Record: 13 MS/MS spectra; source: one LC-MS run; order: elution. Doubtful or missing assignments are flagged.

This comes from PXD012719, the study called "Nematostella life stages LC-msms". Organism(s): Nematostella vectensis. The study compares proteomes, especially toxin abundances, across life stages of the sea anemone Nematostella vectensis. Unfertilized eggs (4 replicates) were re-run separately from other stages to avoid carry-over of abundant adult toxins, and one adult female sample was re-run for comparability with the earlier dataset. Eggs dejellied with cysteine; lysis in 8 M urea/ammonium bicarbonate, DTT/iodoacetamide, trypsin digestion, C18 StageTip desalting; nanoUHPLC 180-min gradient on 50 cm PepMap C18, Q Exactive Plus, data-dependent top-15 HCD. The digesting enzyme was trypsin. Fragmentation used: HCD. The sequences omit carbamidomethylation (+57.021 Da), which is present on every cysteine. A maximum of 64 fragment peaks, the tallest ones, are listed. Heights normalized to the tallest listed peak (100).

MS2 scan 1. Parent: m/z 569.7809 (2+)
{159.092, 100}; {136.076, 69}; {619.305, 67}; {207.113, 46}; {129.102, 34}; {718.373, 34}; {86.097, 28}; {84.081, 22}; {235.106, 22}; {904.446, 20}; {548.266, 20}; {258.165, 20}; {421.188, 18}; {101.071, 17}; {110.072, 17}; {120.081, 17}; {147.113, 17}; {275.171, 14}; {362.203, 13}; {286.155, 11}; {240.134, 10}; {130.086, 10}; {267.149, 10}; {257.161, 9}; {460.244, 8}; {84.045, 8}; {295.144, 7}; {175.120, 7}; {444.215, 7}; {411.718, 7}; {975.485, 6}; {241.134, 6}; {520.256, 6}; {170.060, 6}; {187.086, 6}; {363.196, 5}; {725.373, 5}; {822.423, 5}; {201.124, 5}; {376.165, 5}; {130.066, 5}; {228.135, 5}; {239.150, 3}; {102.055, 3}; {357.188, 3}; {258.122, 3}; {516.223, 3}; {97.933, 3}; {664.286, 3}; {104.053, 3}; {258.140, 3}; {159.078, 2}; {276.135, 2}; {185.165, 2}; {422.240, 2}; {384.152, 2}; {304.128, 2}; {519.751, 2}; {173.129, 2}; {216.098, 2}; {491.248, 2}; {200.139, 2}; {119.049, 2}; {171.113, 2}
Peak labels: 147.113 is y1, 275.171 is y2, 362.203 is y3, 491.248 is y4, 548.266 is y5, 619.305 is y6, 718.373 is y7, 904.446 is y8, 975.485 is y9, 235.106 is b2, 421.188 is b3, 520.256 is b4, 129.102 is y1-18, 130.086 is y1-17, 257.161 is y2-18, 444.215 is y8-17^2, 207.113 is a2, 171.113 is int VA, 216.098 is int SQ, 228.135 is int VAG, 258.122 is int AW, 286.155 is int WV, 84.045 is imm. E-18, 84.081 is imm. K-17, 101.071 is imm. Q, 102.055 is imm. E, 136.076 is imm. Y, 159.092 is imm. W
Top hit: YAWVAGESQK
Estimated confidence: confident

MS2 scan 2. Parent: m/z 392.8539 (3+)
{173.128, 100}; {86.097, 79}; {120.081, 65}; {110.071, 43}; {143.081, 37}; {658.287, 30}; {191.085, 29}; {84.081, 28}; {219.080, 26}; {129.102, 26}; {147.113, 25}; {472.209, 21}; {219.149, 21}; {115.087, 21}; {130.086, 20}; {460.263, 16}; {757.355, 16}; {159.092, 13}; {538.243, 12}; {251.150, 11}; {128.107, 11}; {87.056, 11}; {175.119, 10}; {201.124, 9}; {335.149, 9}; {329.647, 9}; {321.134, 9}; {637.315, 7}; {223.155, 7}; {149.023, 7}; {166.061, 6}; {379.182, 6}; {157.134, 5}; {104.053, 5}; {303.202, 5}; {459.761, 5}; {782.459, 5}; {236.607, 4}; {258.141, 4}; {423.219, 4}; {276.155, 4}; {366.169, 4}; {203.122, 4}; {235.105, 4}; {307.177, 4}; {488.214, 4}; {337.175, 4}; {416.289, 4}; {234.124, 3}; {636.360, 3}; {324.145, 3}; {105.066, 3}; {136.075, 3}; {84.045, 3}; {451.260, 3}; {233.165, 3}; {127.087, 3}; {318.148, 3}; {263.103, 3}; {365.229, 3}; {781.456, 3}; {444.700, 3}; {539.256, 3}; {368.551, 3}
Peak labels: 175.119 is y1, 335.149 is y2, 472.209 is y3, 236.607 is y3^2, 658.287 is y4, 329.647 is y4^2, 757.355 is y5, 379.182 is y5^2, 444.700 is y6^2, 488.214 is y7^2, 201.124 is b2, 321.134 is y4-17^2, 173.128 is a2, 191.085 is int SM-28, 219.080 is int SM, 318.148 is int SMV, 324.145 is int WH, 86.097 is imm. L/I, 104.053 is imm. M, 110.071 is imm. H, 159.092 is imm. W
Top hit: SISMVWHCR via the M+1 peak
Estimated confidence: confident

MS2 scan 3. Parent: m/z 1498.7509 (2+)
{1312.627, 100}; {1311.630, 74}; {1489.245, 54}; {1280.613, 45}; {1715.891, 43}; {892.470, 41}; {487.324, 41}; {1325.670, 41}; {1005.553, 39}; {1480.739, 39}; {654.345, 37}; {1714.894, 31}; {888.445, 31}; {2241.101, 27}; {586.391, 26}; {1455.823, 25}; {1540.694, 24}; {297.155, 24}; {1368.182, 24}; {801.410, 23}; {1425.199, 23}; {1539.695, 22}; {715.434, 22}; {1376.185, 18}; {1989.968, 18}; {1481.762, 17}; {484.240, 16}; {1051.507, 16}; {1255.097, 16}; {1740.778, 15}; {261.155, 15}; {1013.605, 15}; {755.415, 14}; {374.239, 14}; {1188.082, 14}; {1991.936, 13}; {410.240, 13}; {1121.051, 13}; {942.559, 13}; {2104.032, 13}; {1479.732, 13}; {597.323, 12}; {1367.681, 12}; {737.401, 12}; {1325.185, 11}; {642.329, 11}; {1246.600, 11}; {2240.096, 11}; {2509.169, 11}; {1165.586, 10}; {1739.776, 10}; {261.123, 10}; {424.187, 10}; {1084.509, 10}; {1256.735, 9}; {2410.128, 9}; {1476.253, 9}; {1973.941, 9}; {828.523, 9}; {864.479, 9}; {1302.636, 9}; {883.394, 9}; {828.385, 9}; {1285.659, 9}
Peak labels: 261.155 is y2, 374.239 is y3, 487.324 is y4, 586.391 is y5, 715.434 is y6, 828.523 is y7, 942.559 is y8, 1013.605 is y9, 1256.735 is y11, 1715.891 is y16, 2104.032 is y19, 2241.101 is y20, 1121.051 is y20^2, 1325.670 is y24^2, 1376.185 is y25^2, 642.329 is b6, 755.415 is b7, 892.470 is b8, 1005.553 is b9, 1165.586 is b10, 1280.613 is b11, 1539.695 is b14, 1739.776 is b16, 1084.509 is b20^2, 2410.128 is b22, 2509.169 is b23, 1255.097 is b23^2, 1311.630 is b24^2, 1368.182 is b25^2, 1425.199 is b26^2, 1973.941 is y18-17, 1367.681 is y25-17^2, 737.401 is b7-18, 1302.636 is b24-18^2, 864.479 is a8, 1489.245 is prec-18^2, 297.155 is int PAQ, 410.240 is int PAQI, 1540.694 is b14 M+1, 1740.778 is b16 M+1
Top hit: LMTPAQIHICDGSDAEN[Deamidated]KANIEVLLNK via the M+1 peak
Estimated confidence: probable

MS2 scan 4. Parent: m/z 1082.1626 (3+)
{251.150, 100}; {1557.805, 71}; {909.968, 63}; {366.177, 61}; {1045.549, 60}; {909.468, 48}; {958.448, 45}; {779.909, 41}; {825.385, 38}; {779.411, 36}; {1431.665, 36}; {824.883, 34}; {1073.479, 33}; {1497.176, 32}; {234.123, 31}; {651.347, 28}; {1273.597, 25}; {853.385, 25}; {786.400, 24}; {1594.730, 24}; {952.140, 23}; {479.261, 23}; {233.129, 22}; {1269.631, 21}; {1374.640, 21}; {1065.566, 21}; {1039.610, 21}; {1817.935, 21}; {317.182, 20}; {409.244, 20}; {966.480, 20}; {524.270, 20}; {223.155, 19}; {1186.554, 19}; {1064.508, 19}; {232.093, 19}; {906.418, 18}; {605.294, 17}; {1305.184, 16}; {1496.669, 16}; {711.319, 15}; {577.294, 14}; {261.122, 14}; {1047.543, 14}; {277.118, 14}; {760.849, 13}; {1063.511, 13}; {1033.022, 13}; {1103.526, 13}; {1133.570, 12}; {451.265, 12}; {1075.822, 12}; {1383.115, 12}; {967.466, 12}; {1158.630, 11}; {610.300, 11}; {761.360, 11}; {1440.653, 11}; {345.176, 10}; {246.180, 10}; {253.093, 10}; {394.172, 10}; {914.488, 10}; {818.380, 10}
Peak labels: 246.180 is y2, 409.244 is y3, 524.270 is y4, 786.400 is y6, 958.448 is y8, 1073.479 is y9, 1496.669 is y26^2, 251.150 is b2, 366.177 is b3, 479.261 is b4, 610.300 is b5, 853.385 is b7, 966.480 is b8, 1103.526 is b9, 711.319 is b12^2, 760.849 is b13^2, 824.883 is b14^2, 906.418 is b15^2, 223.155 is a2, 451.265 is a4, 1075.822 is prec-17^3, 825.385 is b14^2 M+1, 1497.176 is y26^2 M+1
Top hit: LHDIMENIHGTCVQYGTSP[Oxidation]DGDYVDYVK via the M+2 peak
Estimated confidence: probable

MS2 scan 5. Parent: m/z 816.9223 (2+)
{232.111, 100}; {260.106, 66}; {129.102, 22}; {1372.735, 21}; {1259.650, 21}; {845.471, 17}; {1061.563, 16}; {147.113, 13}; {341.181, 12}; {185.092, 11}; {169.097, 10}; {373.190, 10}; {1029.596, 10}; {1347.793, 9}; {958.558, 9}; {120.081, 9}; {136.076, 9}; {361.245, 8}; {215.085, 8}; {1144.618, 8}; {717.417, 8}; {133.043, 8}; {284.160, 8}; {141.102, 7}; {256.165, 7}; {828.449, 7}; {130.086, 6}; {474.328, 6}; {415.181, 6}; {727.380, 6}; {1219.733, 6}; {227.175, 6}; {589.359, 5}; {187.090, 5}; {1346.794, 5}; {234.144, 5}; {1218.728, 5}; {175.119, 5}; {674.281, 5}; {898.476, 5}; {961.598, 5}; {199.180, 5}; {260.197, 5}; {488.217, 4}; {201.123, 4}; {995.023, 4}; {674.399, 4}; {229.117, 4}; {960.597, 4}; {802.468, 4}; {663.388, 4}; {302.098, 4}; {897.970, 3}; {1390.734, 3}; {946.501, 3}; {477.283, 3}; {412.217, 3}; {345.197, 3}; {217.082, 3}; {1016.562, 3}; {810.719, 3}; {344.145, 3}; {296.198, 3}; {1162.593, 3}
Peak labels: 147.113 is y1, 260.197 is y2, 361.245 is y3, 474.328 is y4, 589.359 is y5, 717.417 is y6, 845.471 is y7, 958.558 is y8, 1029.596 is y9, 1144.618 is y10, 1259.650 is y11, 1372.735 is y12, 260.106 is b2, 373.190 is b3, 488.217 is b4, 674.281 is b6, 129.102 is y1-18, 130.086 is y1-17, 828.449 is y7-17, 133.043 is a1, 232.111 is a2, 345.197 is a3, 201.123 is int ID-28, 229.117 is int ID, 302.098 is int DDA, 344.145 is int IDD, 415.181 is int IDDA
Top hit: CVIDDAIQQDLTIK via the M+1 peak
Estimated confidence: confident

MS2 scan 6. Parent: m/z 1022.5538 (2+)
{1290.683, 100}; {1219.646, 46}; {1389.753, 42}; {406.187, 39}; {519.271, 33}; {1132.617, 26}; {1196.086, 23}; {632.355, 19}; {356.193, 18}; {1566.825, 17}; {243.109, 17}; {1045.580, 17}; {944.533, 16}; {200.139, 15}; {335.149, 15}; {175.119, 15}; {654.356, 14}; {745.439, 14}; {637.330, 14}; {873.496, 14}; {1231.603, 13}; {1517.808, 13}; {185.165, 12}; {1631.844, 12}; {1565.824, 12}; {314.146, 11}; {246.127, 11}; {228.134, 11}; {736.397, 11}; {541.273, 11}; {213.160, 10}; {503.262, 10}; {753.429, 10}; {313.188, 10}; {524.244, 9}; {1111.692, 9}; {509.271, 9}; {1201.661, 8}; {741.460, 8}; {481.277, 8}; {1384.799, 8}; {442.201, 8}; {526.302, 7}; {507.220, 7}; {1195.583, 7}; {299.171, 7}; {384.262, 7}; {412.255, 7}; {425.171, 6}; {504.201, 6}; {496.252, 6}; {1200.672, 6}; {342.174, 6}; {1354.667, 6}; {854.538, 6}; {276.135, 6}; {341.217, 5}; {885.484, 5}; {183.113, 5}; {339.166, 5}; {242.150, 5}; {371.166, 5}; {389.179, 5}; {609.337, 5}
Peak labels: 175.119 is y1, 335.149 is y2, 406.187 is y3, 519.271 is y4, 632.355 is y5, 745.439 is y6, 873.496 is y7, 944.533 is y8, 1045.580 is y9, 1132.617 is y10, 1219.646 is y11, 1290.683 is y12, 1389.753 is y13, 1517.808 is y14, 1631.844 is y15, 213.160 is b2, 341.217 is b4, 412.255 is b5, 526.302 is b6, 654.356 is b7, 753.429 is b8, 509.271 is b6-17, 637.330 is b7-17, 736.397 is b8-17, 185.165 is a2, 384.262 is a5, 200.139 is int QV-28, 228.134 is int QV, 242.150 is int QL, 243.109 is int NQ, 299.171 is int QVA, 313.188 is int AQL, 314.146 is int ANQ, 342.174 is int NQV, 371.166 is int GANQ
Top hit: LVAGANQVASSTAQLLLACR via the M+1 peak
Estimated confidence: confident

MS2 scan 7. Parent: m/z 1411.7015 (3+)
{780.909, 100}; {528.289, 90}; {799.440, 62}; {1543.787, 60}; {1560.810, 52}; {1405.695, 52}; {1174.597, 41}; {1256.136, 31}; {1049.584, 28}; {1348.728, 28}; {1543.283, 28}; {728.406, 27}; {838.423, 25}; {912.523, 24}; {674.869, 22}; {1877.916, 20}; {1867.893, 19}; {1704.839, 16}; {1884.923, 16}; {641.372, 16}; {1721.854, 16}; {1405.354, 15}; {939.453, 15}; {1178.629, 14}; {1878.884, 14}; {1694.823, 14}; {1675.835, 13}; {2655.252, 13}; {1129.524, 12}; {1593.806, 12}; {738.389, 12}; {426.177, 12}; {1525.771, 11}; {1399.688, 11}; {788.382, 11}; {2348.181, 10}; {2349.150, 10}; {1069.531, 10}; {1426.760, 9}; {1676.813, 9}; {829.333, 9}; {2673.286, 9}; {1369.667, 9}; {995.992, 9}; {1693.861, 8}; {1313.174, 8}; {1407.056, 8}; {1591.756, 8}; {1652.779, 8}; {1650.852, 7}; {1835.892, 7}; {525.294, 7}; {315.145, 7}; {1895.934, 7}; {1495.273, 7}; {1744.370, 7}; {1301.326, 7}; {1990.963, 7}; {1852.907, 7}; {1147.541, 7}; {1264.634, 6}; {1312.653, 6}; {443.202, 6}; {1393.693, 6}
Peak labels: 528.289 is y5, 641.372 is y6, 728.406 is y7, 799.440 is y8, 912.523 is y9, 1049.584 is y10, 525.294 is y10^2, 1178.629 is y11, 1348.728 is y13, 674.869 is y13^2, 1560.810 is y15, 780.909 is y15^2, 1675.835 is y16, 838.423 is y16^2, 1877.916 is y18, 939.453 is y18^2, 1990.963 is y19, 995.992 is y19^2, 1069.531 is y20^2, 2348.181 is y22, 1174.597 is y22^2, 1256.136 is y23^2, 1312.653 is y24^2, 1543.283 is y28^2, 1593.806 is y29^2, 1693.861 is y31^2, 315.145 is b2, 443.202 is b3, 1147.541 is b10, 1721.854 is b15, 1884.923 is b16, 1852.907 is b33^2, 1543.787 is y15-17, 426.177 is b3-17, 1129.524 is b10-18, 1591.756 is b14-17, 1704.839 is b15-17, 1867.893 is b16-17, 2655.252 is b23-17, 1405.354 is prec-18^3, 1405.695 is prec-17^3, 738.389 is int PHNLIY
Top hit: QWQSTNTSLTPHNLIYPLFISDDPDGLEHIASLPGQAR via the M+1 peak
Estimated confidence: confident

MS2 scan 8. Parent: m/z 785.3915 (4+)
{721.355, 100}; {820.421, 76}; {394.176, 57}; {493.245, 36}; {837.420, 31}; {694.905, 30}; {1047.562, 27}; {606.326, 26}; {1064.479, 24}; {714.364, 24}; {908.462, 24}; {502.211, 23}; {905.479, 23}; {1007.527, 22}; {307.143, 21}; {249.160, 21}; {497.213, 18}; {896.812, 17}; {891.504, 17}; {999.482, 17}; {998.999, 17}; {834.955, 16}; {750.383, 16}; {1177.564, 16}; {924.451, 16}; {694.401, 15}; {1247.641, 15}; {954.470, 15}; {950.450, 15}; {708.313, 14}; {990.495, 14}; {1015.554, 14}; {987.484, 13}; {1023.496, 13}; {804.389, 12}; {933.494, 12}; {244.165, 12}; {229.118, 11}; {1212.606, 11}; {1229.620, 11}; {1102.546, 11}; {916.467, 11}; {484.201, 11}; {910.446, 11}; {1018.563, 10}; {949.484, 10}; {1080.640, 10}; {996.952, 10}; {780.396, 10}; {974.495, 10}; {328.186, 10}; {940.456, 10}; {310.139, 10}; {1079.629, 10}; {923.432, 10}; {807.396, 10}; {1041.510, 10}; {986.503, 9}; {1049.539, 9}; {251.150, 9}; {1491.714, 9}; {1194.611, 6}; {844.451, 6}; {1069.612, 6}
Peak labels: 307.143 is y2, 394.176 is y3, 493.245 is y4, 606.326 is y5, 721.355 is y6, 820.421 is y7, 933.494 is y8, 1047.562 is y9, 950.450 is y16^2, 998.999 is y17^2, 714.364 is b7, 940.456 is b9, 1041.510 is b10, 924.451 is b17^2, 1102.546 is b20^2, 916.467 is y8-17, 990.495 is y17-17^2, 1023.496 is b10-18, 780.396 is prec-18^4, 229.118 is int ID, 328.186 is int VID, 497.213 is int PFHD, 708.313 is int PFHDPN
Top hit: IVIDGTDPETVPFHDPNLENLVDIVSCK via the M+2 peak
Estimated confidence: possible
Not ruled out: IVIDGTDPETVPFHDPNLEN[Deamidated]LVDIVSCK via the M+1 peak (unlikely); IVIDGTDPETVPFHDPN[Deamidated]LENLVDIVSCK via the M+1 peak (unlikely)
The 1 Da shift has two readings: isotope or deamidation.

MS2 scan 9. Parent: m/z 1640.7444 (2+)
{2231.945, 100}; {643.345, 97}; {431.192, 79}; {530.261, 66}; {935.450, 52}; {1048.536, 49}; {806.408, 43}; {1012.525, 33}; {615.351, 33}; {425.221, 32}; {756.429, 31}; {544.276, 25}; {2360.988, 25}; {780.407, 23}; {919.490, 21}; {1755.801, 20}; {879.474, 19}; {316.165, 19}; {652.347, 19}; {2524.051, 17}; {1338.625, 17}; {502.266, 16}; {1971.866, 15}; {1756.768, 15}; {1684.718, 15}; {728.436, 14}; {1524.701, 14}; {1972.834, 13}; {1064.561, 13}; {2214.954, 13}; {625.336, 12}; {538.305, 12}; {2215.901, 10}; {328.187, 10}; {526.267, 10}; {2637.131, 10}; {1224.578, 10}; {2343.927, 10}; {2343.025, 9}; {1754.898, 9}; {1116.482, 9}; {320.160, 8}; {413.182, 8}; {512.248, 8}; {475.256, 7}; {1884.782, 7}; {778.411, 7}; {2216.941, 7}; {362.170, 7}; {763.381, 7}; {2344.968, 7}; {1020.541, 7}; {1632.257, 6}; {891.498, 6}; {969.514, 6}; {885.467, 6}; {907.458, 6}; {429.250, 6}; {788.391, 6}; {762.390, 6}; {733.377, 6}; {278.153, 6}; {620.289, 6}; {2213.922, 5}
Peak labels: 278.153 is y2, 425.221 is y3, 538.305 is y4, 652.347 is y5, 780.407 is y6, 879.474 is y7, 1064.561 is y9, 1224.578 is y10, 1338.625 is y11, 1684.718 is y14, 1884.782 is y16, 2231.945 is y19, 1116.482 is y19^2, 2360.988 is y20, 2524.051 is y21, 2637.131 is y22, 429.250 is b4, 544.276 is b5, 643.345 is b6, 756.429 is b7, 919.490 is b8, 1048.536 is b9, 1755.801 is b15, 763.381 is y6-17, 2213.922 is y19-18, 526.267 is b5-18, 625.336 is b6-18, 615.351 is a6, 728.436 is a7, 891.498 is a8, 1020.541 is a9, 316.165 is int PAF, 328.187 is int DVL, 362.170 is int FDV, 431.192 is int PAFD, 475.256 is int FDVL, 530.261 is int PAFDV
Top hit: IPAFDVLYEPYSEACGENCGQVQNIFMK via the M+1 peak
Estimated confidence: confident

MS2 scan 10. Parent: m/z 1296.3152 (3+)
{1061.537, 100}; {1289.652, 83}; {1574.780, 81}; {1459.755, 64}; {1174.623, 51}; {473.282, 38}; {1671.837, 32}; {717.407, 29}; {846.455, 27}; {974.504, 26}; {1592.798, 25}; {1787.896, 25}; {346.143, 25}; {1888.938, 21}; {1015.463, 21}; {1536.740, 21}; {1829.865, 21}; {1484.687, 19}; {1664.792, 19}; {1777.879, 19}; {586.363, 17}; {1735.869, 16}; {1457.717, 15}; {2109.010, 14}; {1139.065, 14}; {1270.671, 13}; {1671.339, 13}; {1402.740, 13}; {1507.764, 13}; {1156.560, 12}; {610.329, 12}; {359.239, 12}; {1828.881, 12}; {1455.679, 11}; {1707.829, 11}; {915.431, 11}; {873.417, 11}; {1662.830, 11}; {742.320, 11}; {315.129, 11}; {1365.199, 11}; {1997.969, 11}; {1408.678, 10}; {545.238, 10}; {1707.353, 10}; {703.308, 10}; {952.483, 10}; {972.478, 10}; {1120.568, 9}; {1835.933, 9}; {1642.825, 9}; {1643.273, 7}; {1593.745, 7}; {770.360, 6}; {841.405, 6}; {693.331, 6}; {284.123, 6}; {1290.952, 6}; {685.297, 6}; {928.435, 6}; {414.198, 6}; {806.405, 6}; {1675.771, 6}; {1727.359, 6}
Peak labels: 359.239 is y3, 473.282 is y4, 586.363 is y5, 717.407 is y6, 846.455 is y7, 974.504 is y8, 1061.537 is y9, 1174.623 is y10, 1289.652 is y11, 1402.740 is y12, 1459.755 is y13, 1574.780 is y14, 1787.896 is y16, 1888.938 is y17, 2109.010 is y19, 1457.717 is y26^2, 1642.825 is y30^2, 1671.339 is y31^2, 346.143 is b3, 545.238 is b6, 703.308 is b8, 873.417 is b10, 972.478 is b11, 1408.678 is b15, 1536.740 is b16, 1664.792 is b17, 1777.879 is b18, 1997.969 is b20, 1156.560 is b23^2, 1662.830 is y31-17^2, 685.297 is b8-18, 742.320 is b9-18, 315.129 is int DAGA, 1671.837 is y31^2 M+1
Top hit: VMDAGAGTGIVGEHLQQLGYTNVDGLDISQEMLNIAR via the M+1 peak
Estimated confidence: confident

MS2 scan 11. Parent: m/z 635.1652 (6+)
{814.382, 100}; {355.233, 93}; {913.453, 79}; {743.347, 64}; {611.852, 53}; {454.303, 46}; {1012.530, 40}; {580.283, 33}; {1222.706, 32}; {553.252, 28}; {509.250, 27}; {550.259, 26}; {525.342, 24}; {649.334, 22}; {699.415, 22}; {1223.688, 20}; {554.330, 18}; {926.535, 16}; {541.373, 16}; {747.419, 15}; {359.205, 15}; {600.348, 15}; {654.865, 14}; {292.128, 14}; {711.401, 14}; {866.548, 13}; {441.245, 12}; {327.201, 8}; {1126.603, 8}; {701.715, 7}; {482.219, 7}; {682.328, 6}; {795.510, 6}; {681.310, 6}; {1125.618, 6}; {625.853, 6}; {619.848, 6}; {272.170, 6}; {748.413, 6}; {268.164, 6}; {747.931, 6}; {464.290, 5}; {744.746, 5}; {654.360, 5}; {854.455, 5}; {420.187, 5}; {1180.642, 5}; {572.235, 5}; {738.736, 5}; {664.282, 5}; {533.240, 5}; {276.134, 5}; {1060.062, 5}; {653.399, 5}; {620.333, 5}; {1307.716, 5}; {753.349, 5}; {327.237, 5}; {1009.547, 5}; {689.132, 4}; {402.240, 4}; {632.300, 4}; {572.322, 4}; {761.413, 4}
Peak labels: 541.373 is y5, 1222.706 is y11, 611.852 is y11^2, 747.419 is y14^2, 550.259 is b5, 649.334 is b6, 748.413 is b7, 533.240 is b5-17, 632.300 is b6-17
Top hit: SKGNYVVDADGNVMLDVYQQIASIPLGYNHPALLK via the M+3 peak
Estimated confidence: possible

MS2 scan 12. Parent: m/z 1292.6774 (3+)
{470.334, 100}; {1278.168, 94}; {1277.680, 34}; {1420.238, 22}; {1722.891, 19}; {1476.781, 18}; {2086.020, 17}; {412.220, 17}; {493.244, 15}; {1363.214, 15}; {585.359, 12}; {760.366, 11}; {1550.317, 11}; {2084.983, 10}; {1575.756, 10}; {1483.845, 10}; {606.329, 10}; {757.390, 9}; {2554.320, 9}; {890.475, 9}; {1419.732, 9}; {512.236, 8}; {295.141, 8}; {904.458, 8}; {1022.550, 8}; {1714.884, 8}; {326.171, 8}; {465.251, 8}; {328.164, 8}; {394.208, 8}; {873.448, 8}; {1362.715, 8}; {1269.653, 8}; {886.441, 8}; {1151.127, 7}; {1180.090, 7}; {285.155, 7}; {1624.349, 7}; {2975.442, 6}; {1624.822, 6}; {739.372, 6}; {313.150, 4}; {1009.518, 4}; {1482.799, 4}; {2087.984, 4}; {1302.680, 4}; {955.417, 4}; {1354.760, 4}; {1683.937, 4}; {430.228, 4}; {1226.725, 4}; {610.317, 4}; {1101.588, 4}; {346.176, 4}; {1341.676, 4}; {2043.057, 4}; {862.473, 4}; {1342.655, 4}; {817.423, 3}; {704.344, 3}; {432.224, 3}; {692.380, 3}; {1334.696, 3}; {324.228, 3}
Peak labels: 470.334 is y4, 585.359 is y5, 1226.725 is y10, 1354.760 is y11, 1483.845 is y12, 1683.937 is y14, 1022.550 is y17^2, 1180.090 is y20^2, 1278.168 is y22^2, 1334.696 is y23^2, 1363.214 is y24^2, 1420.238 is y25^2, 1476.781 is y26^2, 1550.317 is y27^2, 1722.891 is y30^2, 430.228 is b5, 1269.653 is y22-17^2, 412.220 is b5-18, 610.317 is b7-18, 757.390 is b8-18, 904.458 is b9-18, 1302.680 is b13-17, 285.155 is int ING, 324.228 is int PLL, 326.171 is int PVE, 328.164 is int PTF-18, 346.176 is int PTF, 432.224 is int FING, 493.244 is int PTFF, 512.236 is int PVEAD, 606.329 is int PTFFI
Top hit: TVAGTPTFFINGIPVEADSSWTVQ[Deamidated]QWKDVIDPLLK via the M+2 peak
Estimated confidence: likely
Not ruled out: TVAGTPTFFINGIPVEADSSWTVQQ[Deamidated]WKDVIDPLLK via the M+2 peak (unlikely)

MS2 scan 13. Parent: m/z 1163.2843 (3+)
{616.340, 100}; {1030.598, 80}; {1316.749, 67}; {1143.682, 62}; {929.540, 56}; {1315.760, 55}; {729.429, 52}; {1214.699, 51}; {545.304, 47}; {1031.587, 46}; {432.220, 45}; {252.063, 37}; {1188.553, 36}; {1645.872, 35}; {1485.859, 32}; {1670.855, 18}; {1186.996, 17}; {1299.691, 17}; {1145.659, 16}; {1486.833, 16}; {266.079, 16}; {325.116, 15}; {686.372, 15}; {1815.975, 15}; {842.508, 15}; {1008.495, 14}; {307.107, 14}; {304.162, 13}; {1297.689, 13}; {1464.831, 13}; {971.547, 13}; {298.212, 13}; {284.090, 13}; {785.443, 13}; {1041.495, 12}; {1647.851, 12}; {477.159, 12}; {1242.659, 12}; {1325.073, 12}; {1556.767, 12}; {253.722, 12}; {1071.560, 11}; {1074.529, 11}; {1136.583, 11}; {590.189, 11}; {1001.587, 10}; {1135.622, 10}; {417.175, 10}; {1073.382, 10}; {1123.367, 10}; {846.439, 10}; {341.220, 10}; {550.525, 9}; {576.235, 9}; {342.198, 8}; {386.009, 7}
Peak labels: 304.162 is y2, 432.220 is y3, 545.304 is y4, 616.340 is y5, 729.429 is y6, 842.508 is y7, 929.540 is y8, 1030.598 is y9, 1143.682 is y10, 1214.699 is y11, 1315.760 is y12, 1485.859 is y14, 1645.872 is y15, 1815.975 is y17, 686.372 is b6, 785.443 is b7, 1074.529 is b9, 1188.553 is b10, 1556.767 is b14, 298.212 is int LAL
Top hit: KVESEIVCENPSLALGLCGLTALTSLIALQER via the M+3 peak
Estimated confidence: confident